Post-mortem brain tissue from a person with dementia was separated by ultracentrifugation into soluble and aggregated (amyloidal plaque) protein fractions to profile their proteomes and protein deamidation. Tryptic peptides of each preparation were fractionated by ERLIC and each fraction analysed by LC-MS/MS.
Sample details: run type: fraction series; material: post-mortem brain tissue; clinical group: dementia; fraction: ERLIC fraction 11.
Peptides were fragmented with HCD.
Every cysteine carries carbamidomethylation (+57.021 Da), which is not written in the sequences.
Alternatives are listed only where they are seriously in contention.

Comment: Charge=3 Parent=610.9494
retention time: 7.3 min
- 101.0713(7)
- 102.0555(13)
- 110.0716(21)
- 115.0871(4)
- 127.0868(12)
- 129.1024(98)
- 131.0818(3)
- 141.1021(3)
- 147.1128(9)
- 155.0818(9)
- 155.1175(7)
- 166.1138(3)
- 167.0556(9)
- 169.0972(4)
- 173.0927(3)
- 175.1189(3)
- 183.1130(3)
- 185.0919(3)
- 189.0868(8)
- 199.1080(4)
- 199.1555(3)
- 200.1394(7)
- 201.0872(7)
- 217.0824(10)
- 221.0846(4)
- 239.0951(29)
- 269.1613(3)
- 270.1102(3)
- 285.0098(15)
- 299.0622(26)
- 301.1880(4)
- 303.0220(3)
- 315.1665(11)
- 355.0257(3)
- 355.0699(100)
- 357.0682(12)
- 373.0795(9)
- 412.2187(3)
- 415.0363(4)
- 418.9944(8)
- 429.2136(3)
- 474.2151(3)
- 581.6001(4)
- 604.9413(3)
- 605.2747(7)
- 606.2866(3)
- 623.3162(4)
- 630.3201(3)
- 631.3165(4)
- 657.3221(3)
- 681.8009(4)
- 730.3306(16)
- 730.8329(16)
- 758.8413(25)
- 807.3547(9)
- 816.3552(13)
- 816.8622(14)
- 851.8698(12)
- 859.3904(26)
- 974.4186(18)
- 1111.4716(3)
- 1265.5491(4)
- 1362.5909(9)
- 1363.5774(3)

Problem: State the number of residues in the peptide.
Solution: 19 residues in total.

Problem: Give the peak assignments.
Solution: {"y5": 474.22, "y6 +R": 630.32, "y9 +GGD": 859.39, "y10 +D": 974.42, "y11 +H": 1111.47, "y13 +GP": 1265.55, "y14 +P": 1362.59, "y14 2+": 681.80, "y15 2+ +P": 730.33, "y16 2+ +G": 758.84, "y17 2+ +D": 816.36, "y18 2+ +A": 851.87, "b2 +KA": 200.14, "b3 +D": 315.17, "b7": 623.32, "b9 2+ +PH": 429.21, "y2-H2O": 201.09, "y17-H2O 2+": 807.35, "b2-NH3": 183.11, "b7-NH3": 606.29, "p-H2O 3+": 604.94, "p-NH3 3+": 605.27, "internal DGP": 270.11, "imm. E": 102.06, "imm. H": 110.07, "y15 2+ 13C": 730.83, "y17 2+ 13C": 816.86}

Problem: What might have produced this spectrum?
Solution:
- KADGPPGPHDGGDRPSAEA (0.99)

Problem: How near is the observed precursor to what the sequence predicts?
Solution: Theoretical m/z = 610.9504, thus error = -1.6 ppm.

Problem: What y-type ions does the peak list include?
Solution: y5, y6, y9, y10, y11, y13, y14, y15, y16, y17 and y18.

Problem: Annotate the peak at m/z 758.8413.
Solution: The peak at m/z 758.8413 is assigned to y16 2+, which represents the last 16 residues (GPPGPHDGGDRPSAEA), charge 2+.

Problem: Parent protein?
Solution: TBC1 domain family member 10B (TBC1D10B, Q4KMP7), residues 784 to 802.